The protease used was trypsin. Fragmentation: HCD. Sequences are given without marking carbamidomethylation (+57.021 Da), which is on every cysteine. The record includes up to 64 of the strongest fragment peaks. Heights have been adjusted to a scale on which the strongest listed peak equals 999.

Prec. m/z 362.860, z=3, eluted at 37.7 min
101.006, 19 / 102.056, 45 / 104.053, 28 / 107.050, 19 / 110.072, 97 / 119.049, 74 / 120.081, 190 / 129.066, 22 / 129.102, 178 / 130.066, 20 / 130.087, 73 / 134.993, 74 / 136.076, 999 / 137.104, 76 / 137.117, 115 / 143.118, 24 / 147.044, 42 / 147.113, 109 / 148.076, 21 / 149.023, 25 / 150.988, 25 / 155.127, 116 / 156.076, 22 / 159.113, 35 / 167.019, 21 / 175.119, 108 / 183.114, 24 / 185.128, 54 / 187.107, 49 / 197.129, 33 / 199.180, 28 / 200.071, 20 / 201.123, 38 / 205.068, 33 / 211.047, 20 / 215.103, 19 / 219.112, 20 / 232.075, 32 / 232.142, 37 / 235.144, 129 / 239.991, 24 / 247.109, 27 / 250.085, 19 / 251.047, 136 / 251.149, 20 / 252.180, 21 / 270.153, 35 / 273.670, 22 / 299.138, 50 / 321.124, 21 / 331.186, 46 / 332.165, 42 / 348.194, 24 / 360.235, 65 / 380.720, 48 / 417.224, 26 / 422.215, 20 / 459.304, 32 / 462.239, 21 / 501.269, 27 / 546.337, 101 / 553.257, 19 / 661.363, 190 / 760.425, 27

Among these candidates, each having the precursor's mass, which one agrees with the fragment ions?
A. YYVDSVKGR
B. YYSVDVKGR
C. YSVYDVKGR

YYVDSVKGR, listed as A. Matching b and y ions: 10 for A, 6 for B and 4 for C.

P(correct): 99%
Annotation:
136.076,immonium Y
159.113,internal-SV-CO
175.119,y1
187.107,internal-SV
215.103,internal-VD
232.142,y2
273.670,y5++
299.138,a2
331.186,y6++
360.235,y3
380.720,y7++
459.304,y4
546.337,y5
661.363,y6
760.425,y7